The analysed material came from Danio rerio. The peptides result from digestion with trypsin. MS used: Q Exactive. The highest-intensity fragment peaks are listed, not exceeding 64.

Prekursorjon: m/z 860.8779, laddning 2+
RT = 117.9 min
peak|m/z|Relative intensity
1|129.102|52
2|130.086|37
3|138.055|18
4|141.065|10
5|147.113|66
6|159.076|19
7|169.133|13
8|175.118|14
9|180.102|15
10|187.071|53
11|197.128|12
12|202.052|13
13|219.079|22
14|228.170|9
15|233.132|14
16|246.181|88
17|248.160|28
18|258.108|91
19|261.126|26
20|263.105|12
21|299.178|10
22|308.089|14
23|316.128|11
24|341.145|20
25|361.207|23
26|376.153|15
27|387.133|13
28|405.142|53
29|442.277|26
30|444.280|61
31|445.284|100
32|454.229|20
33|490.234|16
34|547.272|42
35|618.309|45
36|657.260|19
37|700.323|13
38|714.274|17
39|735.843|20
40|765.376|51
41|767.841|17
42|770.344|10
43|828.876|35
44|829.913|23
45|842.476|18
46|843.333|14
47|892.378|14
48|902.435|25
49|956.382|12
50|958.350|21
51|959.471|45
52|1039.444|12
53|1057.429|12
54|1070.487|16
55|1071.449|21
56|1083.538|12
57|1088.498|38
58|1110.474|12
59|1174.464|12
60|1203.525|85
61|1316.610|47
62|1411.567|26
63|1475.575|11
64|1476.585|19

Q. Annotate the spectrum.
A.
  147.113 y1
  246.181 y2
  361.207 y3
  547.272 y5
  618.309 y6
  765.376 y7
  902.435 y8
  1088.498 y10
  1203.525 y11
  1316.610 y12
  767.841 y14 2+
  187.071 b2
  258.108 b3
  405.142 b4
  956.382 b9
  1475.575 b14
  129.102 y1-H2O
  130.086 y1-NH3
  228.170 y2-H2O
  1070.487 y10-H2O
  735.843 y14-CH4SO 2+
  341.145 b4-CH4SO
  387.133 b4-H2O
  454.229 b5-CH4SO
  892.378 b9-CH4SO
  1039.444 b10-CH4SO
  1411.567 b14-CH4SO
  159.076 a2
  828.876 precursor-CH4SO 2+
  219.079 internal-AM[Oxidation]
  233.132 internal-M[Oxidation]I-CO
  261.126 internal-M[Oxidation]I
  376.153 internal-M[Oxidation]ID
  1476.585 b14 isotope

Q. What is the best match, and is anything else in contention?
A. GEAM[Oxidation]IDEGHFAGEDVK
Certainty: confident, 99%

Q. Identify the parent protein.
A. Spectrin alpha chain, non-erythrocytic 1 (sptan1, A0A8M9PQF2), residues 847 to 862.